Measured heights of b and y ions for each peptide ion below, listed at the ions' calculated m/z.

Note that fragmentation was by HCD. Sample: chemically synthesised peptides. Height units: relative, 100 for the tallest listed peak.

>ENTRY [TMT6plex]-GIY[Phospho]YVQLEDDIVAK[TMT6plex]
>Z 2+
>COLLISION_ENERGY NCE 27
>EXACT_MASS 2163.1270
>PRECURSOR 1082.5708
287.192:28% (b1+)
376.276:100% (y1+)
400.276:35% (b2+)
447.313:77% (y2+)
546.381:36% (y3+)
643.305:20% (b3+)
659.465:66% (y4+)
774.492:54% (y5+)
806.369:18% (b4+)
889.519:32% (y6+)
905.437:60% (b5+)
1018.562:36% (y7+)
1131.646:28% (y8+)
1146.580:25% (b7+)
1259.704:23% (y9+)
1275.622:19% (b8+)
1390.649:29% (b9+)
1505.676:43% (b10+)
1618.760:21% (b11+)
1717.829:26% (b12+)
1788.866:14% (b13+)
END

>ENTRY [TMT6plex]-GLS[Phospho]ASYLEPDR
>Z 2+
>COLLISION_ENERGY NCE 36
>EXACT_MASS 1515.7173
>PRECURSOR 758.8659
175.119:100% (y1+)
287.192:23% (b1+)
290.146:10% (y2+)
387.199:88% (y3+)
400.276:16% (b2+)
516.241:12% (y4+)
629.325:3% (y5+)
792.389:5% (y6+)
879.421:8% (y7+)
950.458:17% (y8+)
1130.533:3% (b8+)
END

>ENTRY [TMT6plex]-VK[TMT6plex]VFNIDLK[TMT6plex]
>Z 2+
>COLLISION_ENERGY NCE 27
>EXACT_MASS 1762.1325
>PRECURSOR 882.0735
329.239:9% (b1+)
376.276:23% (y1+)
489.360:100% (y2+)
604.387:12% (y3+)
637.897:9% (b7++)
686.497:10% (b2+)
694.439:5% (b8++)
717.471:4% (y4+)
717.958:13% (y8++)
785.565:11% (b3+)
831.514:7% (y5+)
932.633:5% (b4+)
978.582:8% (y6+)
1046.676:5% (b5+)
1077.651:4% (y7+)
1159.760:6% (b6+)
1274.787:49% (b7+)
1387.871:4% (b8+)
1434.908:5% (y8+)
END

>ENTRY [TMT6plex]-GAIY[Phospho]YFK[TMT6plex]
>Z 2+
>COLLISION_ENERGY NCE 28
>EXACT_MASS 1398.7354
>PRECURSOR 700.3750
287.192:55% (b1+)
358.229:100% (b2+)
376.276:87% (y1+)
471.313:66% (b3+)
523.344:34% (y2+)
686.407:35% (y3+)
714.343:30% (b4+)
877.406:15% (b5+)
929.437:40% (y4+)
1024.474:42% (b6+)
1042.521:76% (y5+)
1113.558:27% (y6+)
END

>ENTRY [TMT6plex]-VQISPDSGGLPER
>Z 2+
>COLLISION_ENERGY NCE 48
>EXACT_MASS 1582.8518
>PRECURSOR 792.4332
175.119:70% (y1+)
304.162:4% (y2+)
329.239:90% (b1+)
401.214:28% (y3+)
457.297:100% (b2+)
514.298:5% (y4+)
570.381:24% (b3+)
571.320:3% (y5+)
628.341:7% (y6+)
657.413:24% (b4+)
715.373:60% (y7+)
830.400:3% (y8+)
869.493:7% (b6+)
927.453:6% (y9+)
1013.547:2% (b8+)
1014.485:5% (y10+)
1070.568:4% (b9+)
END

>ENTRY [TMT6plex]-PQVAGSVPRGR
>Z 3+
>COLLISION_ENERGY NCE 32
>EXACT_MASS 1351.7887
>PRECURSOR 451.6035
175.119:95% (y1+)
232.140:15% (y2+)
243.151:23% (y4++)
364.712:9% (y7++)
400.230:8% (y8++)
449.764:12% (y9++)
455.282:100% (b2+)
485.294:64% (y4+)
513.794:15% (y10++)
554.350:81% (b3+)
561.335:19% (b9++)
589.846:36% (b10++)
625.387:28% (b4+)
671.395:20% (y6+)
682.409:41% (b5+)
728.416:38% (y7+)
769.441:93% (b6+)
799.453:41% (y8+)
868.509:15% (b7+)
898.522:11% (y9+)
END

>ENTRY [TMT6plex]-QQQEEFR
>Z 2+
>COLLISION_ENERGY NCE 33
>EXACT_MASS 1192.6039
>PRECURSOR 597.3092
175.119:27% (y1+)
322.187:100% (y2+)
358.229:19% (b1+)
451.230:18% (y3+)
486.287:14% (b2+)
614.346:13% (b3+)
708.331:6% (y5+)
743.389:32% (b4+)
836.390:13% (y6+)
872.431:87% (b5+)
1019.500:15% (b6+)
END

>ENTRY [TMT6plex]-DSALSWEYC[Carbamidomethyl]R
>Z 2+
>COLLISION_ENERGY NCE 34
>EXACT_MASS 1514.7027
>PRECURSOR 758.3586
175.119:69% (y1+)
335.150:15% (y2+)
345.197:63% (b1+)
432.229:33% (b2+)
498.213:72% (y3+)
503.266:53% (b3+)
616.350:69% (b4+)
703.382:72% (b5+)
813.335:17% (y5+)
889.462:41% (b6+)
900.367:39% (y6+)
1013.451:16% (y7+)
1018.504:100% (b7+)
1084.488:31% (y8+)
1171.520:79% (y9+)
1181.568:25% (b8+)
END

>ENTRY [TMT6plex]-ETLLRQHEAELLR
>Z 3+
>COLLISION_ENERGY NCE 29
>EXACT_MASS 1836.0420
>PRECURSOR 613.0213
175.119:100% (y1+)
288.203:3% (y2+)
359.213:6% (b1+)
401.287:12% (y3+)
421.768:12% (b5++)
434.238:5% (y7++)
460.260:6% (b2+)
485.798:2% (b6++)
530.330:3% (y4+)
554.327:9% (b7++)
573.345:14% (b3+)
576.318:3% (y9++)
618.849:13% (b8++)
632.860:3% (y10++)
654.367:10% (b9++)
686.429:7% (b4+)
689.402:3% (y11++)
718.888:59% (b10++)
730.409:17% (y6+)
739.926:14% (y12++)
775.430:27% (b11++)
831.972:52% (b12++)
867.468:15% (y7+)
995.527:11% (y8+)
END